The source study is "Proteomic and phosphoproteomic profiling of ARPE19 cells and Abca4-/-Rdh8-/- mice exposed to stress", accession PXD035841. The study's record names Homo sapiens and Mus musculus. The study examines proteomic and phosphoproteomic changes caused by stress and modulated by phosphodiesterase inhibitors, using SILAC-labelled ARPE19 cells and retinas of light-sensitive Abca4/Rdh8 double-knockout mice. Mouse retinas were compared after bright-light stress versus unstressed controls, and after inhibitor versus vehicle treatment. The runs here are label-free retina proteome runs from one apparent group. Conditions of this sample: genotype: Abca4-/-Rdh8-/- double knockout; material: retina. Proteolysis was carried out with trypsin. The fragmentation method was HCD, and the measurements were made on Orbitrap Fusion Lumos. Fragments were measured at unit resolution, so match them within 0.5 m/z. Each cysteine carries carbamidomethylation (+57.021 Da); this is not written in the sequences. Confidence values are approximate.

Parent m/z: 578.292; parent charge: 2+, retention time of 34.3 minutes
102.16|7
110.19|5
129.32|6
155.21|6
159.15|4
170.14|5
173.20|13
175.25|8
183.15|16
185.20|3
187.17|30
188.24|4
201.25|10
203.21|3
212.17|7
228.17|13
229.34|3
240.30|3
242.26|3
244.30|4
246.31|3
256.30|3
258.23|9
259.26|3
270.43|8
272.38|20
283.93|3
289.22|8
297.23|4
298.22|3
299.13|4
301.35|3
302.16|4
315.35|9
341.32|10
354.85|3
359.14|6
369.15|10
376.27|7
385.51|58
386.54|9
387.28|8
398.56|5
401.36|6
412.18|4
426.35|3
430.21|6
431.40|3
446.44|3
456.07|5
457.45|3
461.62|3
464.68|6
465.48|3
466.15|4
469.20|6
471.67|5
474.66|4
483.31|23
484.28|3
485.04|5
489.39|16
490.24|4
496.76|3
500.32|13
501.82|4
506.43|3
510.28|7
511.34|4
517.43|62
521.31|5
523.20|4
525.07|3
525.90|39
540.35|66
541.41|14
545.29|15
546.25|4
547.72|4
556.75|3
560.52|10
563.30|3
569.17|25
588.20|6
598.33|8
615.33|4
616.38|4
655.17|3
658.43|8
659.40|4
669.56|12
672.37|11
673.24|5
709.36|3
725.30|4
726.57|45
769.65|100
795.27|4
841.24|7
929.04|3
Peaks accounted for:
b2: 228.17
y2: 244.30
y3 or b3: 315.35
y5-H2O: 483.31
y10 2+: 500.32
b5: 540.35
b5 13C: 541.41
parent-H2O 2+: 569.17
y6-H2O: 598.33
Likeliest peptide: RASPQDDAAPK
ID confidence: more likely than not
Neutral mass: 1154.569 Da